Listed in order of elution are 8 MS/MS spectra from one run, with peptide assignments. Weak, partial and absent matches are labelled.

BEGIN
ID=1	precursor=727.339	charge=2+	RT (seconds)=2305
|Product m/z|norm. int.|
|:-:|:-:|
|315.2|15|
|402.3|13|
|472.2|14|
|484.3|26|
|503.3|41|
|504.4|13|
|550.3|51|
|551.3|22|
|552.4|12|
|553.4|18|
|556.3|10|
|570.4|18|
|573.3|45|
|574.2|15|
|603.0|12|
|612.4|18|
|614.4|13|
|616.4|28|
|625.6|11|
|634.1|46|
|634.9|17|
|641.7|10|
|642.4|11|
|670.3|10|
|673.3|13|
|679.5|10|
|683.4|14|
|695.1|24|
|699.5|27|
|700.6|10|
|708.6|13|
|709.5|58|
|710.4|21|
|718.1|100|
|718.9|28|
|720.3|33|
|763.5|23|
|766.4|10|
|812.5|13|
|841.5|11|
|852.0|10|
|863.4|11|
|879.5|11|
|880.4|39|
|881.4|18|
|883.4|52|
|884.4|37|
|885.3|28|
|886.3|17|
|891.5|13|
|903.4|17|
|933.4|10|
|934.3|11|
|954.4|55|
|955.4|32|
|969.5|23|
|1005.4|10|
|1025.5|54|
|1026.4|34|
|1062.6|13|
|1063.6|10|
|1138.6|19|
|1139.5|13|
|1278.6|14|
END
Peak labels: 472.2 [y_3 +HC(+57.02)R] | 573.3 [y_4 +T] | 720.3 [y_5 +F] | 883.4 [y_6 +Y] | 954.4 [y_7 +A] | 1025.5 [y_8 +A] | 1138.6 [y_9 +L] | 634.1 [y_10++ +E] | 315.2 [b_3 +NAE] | 570.4 [b_6 +LAA] | 880.4 [b_8 +YF] | 1278.6 [b_11 +THC(+57.02)] | 553.4 [b_6-NH3] | 863.4 [b_8-NH3] | 718.1 [precursor-H2O++] | 574.2 [y_4 isotope] | 881.4 [b_8 isotope] | 884.4 [y_6 isotope] | 955.4 [y_7 isotope] | 1026.4 [y_8 isotope] | 1139.5 [y_9 isotope]
Top hit: NAELAAYFTHC(+57.02)R selected as M+1
How sure: firm, 99%
Bonds covered: 9 of 11
Protein match: Coatomer subunit alpha (CHLRE_13g565850v5, A0A2K3CZA0)
Measured neutral mass: 1452.663 Da (M+1 peak)
Stretches of unproven order: N1-A2, H10-C11

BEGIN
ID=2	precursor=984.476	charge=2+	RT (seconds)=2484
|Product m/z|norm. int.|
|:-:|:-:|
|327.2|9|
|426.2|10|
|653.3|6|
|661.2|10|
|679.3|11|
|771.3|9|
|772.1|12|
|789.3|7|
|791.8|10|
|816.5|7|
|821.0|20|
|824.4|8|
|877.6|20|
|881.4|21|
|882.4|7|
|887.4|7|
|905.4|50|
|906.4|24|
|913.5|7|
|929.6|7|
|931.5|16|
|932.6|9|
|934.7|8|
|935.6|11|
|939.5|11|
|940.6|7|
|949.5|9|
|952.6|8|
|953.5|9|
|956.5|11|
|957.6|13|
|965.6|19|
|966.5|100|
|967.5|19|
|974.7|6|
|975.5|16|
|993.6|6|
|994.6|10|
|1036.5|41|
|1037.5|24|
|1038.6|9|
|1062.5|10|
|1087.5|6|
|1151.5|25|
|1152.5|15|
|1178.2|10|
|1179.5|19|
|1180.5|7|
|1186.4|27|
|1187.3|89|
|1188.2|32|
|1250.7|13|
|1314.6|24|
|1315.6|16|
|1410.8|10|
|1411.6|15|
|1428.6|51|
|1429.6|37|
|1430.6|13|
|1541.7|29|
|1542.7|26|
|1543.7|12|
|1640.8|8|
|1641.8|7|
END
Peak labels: 679.3 [y_6] | 905.4 [y_8 +PE] | 1036.5 [y_9 +M] | 1151.5 [y_10 +D] | 1314.6 [y_11 +Y] | 1428.6 [y_12 +N] | 1541.7 [y_13 +I] | 771.3 [y_13++] | 1640.8 [y_14 +V] | 821.0 [y_14++] | 877.6 [y_15++ +I] | 934.7 [y_16++ +N] | 327.2 [b_3 +VNI] | 426.2 [b_4 +V] | 653.3 [b_6 +IN] | 816.5 [b_7 +Y] | 931.5 [b_8 +D] | 1062.5 [b_9 +M] | 887.4 [y_8-H2O] | 1411.6 [y_12-NH3] | 913.5 [b_8-H2O] | 906.4 [y_8 isotope] | 932.6 [b_8 isotope] | 1037.5 [y_9 isotope] | 1152.5 [y_10 isotope] | 1315.6 [y_11 isotope] | 1429.6 [y_12 isotope] | 1542.7 [y_13 isotope] | 1641.8 [y_14 isotope]
Top hit: VNIVINYDMPESDDKSK selected as M+1
How sure: firm, 99%
Bonds covered: 10 of 16
Protein match: RNA helicase (CHLRE_17g719000v5, A8JIJ1)
Measured neutral mass: 1966.937 Da (M+1 peak)
Stretches of unproven order: P10-E11, S12-K17

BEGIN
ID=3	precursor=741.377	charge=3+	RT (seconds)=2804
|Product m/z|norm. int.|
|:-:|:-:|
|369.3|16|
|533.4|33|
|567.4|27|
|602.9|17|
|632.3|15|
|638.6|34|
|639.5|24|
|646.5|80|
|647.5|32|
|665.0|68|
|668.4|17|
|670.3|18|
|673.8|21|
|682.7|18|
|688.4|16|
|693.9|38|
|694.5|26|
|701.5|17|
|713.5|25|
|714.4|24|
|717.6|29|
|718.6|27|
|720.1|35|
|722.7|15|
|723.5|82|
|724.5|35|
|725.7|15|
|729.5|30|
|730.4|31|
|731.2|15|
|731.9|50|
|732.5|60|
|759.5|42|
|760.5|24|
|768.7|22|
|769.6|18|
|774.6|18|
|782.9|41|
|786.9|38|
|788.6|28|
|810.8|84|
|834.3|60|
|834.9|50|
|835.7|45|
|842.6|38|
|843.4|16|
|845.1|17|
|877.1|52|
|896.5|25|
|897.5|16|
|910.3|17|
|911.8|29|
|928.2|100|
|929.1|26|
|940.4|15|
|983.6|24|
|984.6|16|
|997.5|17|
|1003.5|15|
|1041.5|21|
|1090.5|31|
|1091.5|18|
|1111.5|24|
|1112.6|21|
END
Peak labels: 533.4 [y_5] | 646.5 [y_6 +L] | 759.5 [y_7 +I] | 896.5 [y_8 +H] | 983.6 [y_9 +S] | 1111.5 [y_10 +Q] | 670.3 [y_13++ +GGI] | 713.5 [y_14++ +S] | 834.9 [y_16++ +DQ] | 928.2 [y_17++ +W] | 665.0 [y_18+++ +H] | 693.9 [y_19+++ +S] | 717.6 [y_20+++ +A] | 668.4 [b_6] | 940.4 [b_9 +QSG] | 997.5 [b_10 +G] | 731.9 [b_14++] | 788.6 [b_15++ +I] | 845.1 [b_16++ +L] | 647.5 [y_6 isotope] | 760.5 [y_7 isotope] | 897.5 [y_8 isotope] | 984.6 [y_9 isotope] | 1112.6 [y_10 isotope]
Top hit: AASHWDQSGGIQSHILSALSR selected as M+1
How sure: firm, 99%
Bonds covered: 16 of 20
Protein match: Calponin-homology (CH) domain-containing protein (CHLRE_17g720500v5, A0A2K3CQA4)
Measured neutral mass: 2221.109 Da (M+1 peak)
Stretches of unproven order: S17-R21

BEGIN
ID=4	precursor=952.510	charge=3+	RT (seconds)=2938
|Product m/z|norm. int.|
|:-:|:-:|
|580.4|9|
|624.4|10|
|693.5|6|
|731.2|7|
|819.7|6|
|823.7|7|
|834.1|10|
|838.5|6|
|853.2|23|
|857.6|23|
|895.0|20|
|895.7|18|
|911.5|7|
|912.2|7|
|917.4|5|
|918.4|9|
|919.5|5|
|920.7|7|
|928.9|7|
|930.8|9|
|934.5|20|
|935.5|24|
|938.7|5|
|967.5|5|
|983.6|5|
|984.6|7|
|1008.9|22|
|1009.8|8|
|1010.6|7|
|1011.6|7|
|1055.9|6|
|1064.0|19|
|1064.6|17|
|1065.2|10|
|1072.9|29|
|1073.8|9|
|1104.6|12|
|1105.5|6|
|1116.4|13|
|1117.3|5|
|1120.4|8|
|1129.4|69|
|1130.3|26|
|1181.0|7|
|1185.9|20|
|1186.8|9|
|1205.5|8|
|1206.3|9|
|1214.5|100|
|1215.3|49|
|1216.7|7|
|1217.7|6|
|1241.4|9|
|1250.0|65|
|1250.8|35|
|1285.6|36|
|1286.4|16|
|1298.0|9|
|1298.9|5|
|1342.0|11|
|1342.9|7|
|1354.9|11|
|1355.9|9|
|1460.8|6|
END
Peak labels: 624.4 [y_5] | 838.5 [y_7 +VD] | 967.5 [y_8 +E] | 1104.6 [y_9 +H] | 823.7 [y_13++] | 930.8 [y_15++ +TL] | 1072.9 [y_18++ +QVG] | 1129.4 [y_19++ +I] | 1185.9 [y_20++ +L] | 1214.5 [y_21++ +G] | 1250.0 [y_22++ +A] | 1285.6 [y_23++ +A] | 1342.0 [y_24++ +L] | 895.0 [y_24+++] | 938.7 [b_10] | 819.7 [b_16++] | 1116.4 [b_21++] | 1181.0 [b_22++ +E] | 1298.0 [b_24++ +AY] | 1354.9 [b_25++ +N] | 580.4 [b_7-H2O] | 693.5 [b_8-H2O] | 920.7 [b_10-H2O] | 935.5 [b_18-H2O++] | 1008.9 [y_17++ or b_19++] | 1105.5 [y_9 isotope]
Top hit: ATLAAGLIQVGTLKYHLHEVDEAYNK selected as M+1
How sure: good, 90%
Other contenders: ATLAAGLIQ(+0.98)VGTLKYHLHEVDEAYNK (speculative, 5%)
Bonds covered: 18 of 25
Protein match: Fe-assimilating protein 1 (h43, Q9LD42)
Measured neutral mass: 2854.508 Da (M+1 peak)
Stretches of unproven order: A1-T2, Q9-V10, T12-L13, K14-H16, V20-D21, A23-Y24

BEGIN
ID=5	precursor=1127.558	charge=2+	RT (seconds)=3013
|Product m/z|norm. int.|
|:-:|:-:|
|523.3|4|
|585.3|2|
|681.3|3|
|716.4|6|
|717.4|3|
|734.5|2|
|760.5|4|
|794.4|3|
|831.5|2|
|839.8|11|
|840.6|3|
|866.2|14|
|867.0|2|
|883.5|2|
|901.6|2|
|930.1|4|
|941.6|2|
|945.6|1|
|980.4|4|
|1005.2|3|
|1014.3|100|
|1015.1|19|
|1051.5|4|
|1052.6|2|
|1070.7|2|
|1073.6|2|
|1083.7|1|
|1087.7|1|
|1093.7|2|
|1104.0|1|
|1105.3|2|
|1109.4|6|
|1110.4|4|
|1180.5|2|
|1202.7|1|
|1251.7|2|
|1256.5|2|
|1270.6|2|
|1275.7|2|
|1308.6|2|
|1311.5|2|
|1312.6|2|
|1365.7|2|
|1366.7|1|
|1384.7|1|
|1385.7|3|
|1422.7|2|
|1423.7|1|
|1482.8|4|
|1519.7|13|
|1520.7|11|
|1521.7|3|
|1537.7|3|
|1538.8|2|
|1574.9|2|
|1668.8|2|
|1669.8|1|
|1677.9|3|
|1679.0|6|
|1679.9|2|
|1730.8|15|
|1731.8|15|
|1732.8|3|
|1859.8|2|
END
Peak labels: 1051.5 [y_10] | 1180.5 [y_11 +E] | 1519.7 [y_16] | 760.5 [y_16++] | 1730.8 [y_18 +PN] | 866.2 [y_18++] | 901.6 [y_19++ +A] | 930.1 [y_20++ +G] | 1014.3 [y_22++ +PA] | 523.3 [b_6] | 734.5 [b_8 +PN] | 945.6 [b_11 +PGG] | 1073.6 [b_13 +GA] | 1537.7 [b_17] | 1052.6 [y_10 isotope] | 1538.8 [b_17 isotope] | 1731.8 [y_18 isotope]
Top hit: LLPAGAPNPGGGAEGYDGGLAGWR selected as M+1
How sure: firm, 99%
Bonds covered: 9 of 23
Protein match: Right handed beta helix domain-containing protein (CHLRE_09g401050v5, A0A2K3DCU8)
Measured neutral mass: 2253.101 Da (M+1 peak)
Stretches of unproven order: P3-A4, P7-N8, P9-G11, G12-A13, G15-D17, G18-R24

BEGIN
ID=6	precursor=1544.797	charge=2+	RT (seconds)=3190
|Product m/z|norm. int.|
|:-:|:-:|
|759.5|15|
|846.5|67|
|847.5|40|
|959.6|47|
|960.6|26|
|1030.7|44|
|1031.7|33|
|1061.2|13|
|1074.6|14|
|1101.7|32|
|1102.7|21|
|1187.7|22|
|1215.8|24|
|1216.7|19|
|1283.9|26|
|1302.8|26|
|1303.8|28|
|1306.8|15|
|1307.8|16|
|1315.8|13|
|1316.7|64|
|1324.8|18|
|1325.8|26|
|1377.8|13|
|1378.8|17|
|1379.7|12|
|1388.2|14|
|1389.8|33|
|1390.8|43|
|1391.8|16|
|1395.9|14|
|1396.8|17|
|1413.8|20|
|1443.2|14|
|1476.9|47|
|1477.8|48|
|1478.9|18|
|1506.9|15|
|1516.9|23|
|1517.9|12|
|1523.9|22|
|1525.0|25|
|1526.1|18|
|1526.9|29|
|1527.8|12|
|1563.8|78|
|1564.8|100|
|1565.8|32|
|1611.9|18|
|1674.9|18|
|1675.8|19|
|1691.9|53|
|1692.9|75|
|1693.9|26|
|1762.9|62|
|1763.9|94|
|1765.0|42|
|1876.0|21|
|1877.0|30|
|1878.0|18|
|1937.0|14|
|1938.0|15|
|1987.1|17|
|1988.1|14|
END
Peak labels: 759.5 [y_7] | 846.5 [y_8 +S] | 959.6 [y_9 +L] | 1030.7 [y_10 +A] | 1101.7 [y_11 +A] | 1215.8 [y_12 +N] | 1302.8 [y_13 +S] | 1389.8 [y_14 +S] | 1476.9 [y_15 +S] | 1563.8 [y_16 +S] | 1691.9 [y_17 +Q] | 1762.9 [y_18 +A] | 1876.0 [y_19 +L] | 1324.8 [b_13] | 1395.9 [b_14 +A] | 1523.9 [b_15 +Q] | 1674.9 [y_17-NH3] | 1987.1 [y_20-NH3] | 1306.8 [b_13-H2O] | 1307.8 [b_13-NH3] | 1377.8 [b_14-H2O] | 1378.8 [b_14-NH3] | 1506.9 [b_15-NH3] | 847.5 [y_8 isotope] | 960.6 [y_9 isotope] | 1031.7 [y_10 isotope] | 1102.7 [y_11 isotope] | 1216.7 [y_12 isotope] | 1379.7 [b_14-NH3 isotope] | 1477.8 [y_15 isotope] | 1525.0 [b_15 isotope] | 1675.8 [y_17-NH3 isotope] | 1877.0 [y_19 isotope] | 1988.1 [y_20-NH3 isotope]
Top hit: ALQGTVVGLEDQLAQSSSSNAALSQQASGLR selected as M+2
How sure: fair, 75%
Other contenders: ALQGTVVGLEDQLAQSSSSN(+0.98)AALSQQASGLR selected as M+1 (speculative, 10%)
Measured neutral mass: 3087.579 Da (M+2 peak)

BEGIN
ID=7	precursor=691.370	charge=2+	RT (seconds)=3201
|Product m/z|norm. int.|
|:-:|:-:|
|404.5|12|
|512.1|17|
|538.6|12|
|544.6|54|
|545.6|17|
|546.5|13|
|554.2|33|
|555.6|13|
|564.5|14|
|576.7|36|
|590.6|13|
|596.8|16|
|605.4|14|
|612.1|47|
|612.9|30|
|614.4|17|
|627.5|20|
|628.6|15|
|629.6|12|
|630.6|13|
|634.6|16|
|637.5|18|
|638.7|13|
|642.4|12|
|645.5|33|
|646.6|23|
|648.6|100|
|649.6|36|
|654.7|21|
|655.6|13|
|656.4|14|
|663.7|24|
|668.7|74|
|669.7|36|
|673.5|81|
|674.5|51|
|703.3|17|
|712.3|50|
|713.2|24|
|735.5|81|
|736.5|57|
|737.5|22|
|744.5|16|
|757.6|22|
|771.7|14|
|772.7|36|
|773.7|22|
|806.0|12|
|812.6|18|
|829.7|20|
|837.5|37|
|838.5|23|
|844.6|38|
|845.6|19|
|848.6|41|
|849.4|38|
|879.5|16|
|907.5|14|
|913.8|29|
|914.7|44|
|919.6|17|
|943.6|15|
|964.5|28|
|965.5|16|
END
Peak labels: 645.5 [y_5] | 744.5 [y_6 +V] | 907.5 [y_7 +Y] | 964.5 [y_8 +G] | 637.5 [b_6] | 837.5 [b_8 +VT] | 838.5 [b_8 isotope] | 965.5 [y_8 isotope]
Top hit: GFVLGYVTPWNK selected as M+1
How sure: tentative, 50%
Measured neutral mass: 1380.725 Da (M+1 peak)

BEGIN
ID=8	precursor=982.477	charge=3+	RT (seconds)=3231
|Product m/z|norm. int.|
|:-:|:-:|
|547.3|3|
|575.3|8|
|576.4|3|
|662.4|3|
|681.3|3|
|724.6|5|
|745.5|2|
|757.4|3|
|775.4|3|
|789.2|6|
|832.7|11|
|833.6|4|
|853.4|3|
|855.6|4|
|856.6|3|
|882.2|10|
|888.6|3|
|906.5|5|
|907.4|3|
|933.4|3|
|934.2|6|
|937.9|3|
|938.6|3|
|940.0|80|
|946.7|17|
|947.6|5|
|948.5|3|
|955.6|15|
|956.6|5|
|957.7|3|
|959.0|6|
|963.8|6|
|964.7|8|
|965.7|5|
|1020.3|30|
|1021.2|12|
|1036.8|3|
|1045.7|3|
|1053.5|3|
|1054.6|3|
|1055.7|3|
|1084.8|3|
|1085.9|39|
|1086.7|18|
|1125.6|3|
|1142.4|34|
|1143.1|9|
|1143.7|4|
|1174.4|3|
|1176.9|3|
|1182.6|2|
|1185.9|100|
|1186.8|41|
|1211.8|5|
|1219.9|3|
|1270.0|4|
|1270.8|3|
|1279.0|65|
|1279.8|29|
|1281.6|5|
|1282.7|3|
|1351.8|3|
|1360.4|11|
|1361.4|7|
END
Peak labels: 745.5 [y_6] | 955.6 [y_8 +PI] | 832.7 [y_14++] | 946.7 [y_16++ +EV] | 1020.3 [y_17++ +F] | 1085.9 [y_18++ +M] | 1142.4 [y_19++ +L] | 1185.9 [y_20++ +S] | 1279.0 [y_21++ +W] | 1360.4 [y_22++ +Y] | 940.0 [y_23+++ +P] | 575.3 [b_5] | 662.4 [b_6 +S] | 775.4 [b_7 +L] | 906.5 [b_8 +M] | 1053.5 [b_9 +F] | 1182.6 [b_10 +E] | 1281.6 [b_11 +V] | 757.4 [b_7-H2O] | 888.6 [b_8-H2O] | 576.4 [b_5 isotope] | 907.4 [b_8 isotope] | 956.6 [y_8 isotope] | 1054.6 [b_9 isotope] | 1282.7 [b_11 isotope]
Top hit: AGPYWSLMFEVSESN(+0.98)YKPINQEQVK
How sure: tentative, 50%
Other contenders: AGPYWSLMFEVSESNYKPIN(+0.98)QEQVK (speculative, 20%); AGPYWSLMFEVSESNYKPINQEQVK selected as M+1 (speculative, 10%)
Measured neutral mass: 2944.409 Da

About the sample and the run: The specimen is from Chlamydomonas reinhardtii. Recorded for this sample: run type: fraction series; material: whole cells; fraction: 50. enzyme=trypsin. Dissociation method: CID. The fragment scans are low resolution (about ±0.5 m/z).